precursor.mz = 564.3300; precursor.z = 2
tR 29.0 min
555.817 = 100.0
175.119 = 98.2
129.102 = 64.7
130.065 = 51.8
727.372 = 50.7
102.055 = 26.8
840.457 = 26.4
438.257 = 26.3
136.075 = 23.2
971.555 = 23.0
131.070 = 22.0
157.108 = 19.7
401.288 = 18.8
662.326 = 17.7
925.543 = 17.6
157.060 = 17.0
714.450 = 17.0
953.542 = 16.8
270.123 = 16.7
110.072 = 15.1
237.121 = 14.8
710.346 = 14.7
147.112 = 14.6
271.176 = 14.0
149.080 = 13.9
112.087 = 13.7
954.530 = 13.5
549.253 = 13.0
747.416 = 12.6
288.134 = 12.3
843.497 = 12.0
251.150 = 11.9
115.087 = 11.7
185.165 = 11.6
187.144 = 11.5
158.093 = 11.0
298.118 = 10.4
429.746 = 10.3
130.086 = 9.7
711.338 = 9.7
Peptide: REQAIELLR 0.99
Molecular formula: C48H86N16O15; Calculated mass: 1126.6459 Da; Mass error: -0.4 ppm; Bonds covered: 5 of 8; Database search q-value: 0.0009; Source protein: Tensin-4 (TNS4, Q8IZW8); Location: 456-464; Protein's organism: Homo sapiens; Termini: one end was not made by the enzyme; Stretches of unproven order: E2-Q3, A4-E6
Identified fragments: parent-NH3 2+ 555.817, y1 175.119, b6 727.372, Imm-E 102.055, b7 840.457, y8 971.555, y1-H2O 157.108, y3 401.288, a8 925.543, y6 714.450, b8 953.542, b6-NH3 710.346, y2-NH3 271.176, Imm-R-NH3 112.087, y8-NH3 954.530, y1-NH3 158.093

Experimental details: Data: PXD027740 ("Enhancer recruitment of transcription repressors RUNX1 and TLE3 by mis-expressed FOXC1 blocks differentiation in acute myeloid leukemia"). The material is from Homo sapiens. Sample details: clinical group: acute myeloid leukemia; treatment: FOXC1 antibody pull-down; extract: RIME immunoprecipitate. Protease for the digest: trypsin. MS2 spectra: HCD, acquired on Q Exactive.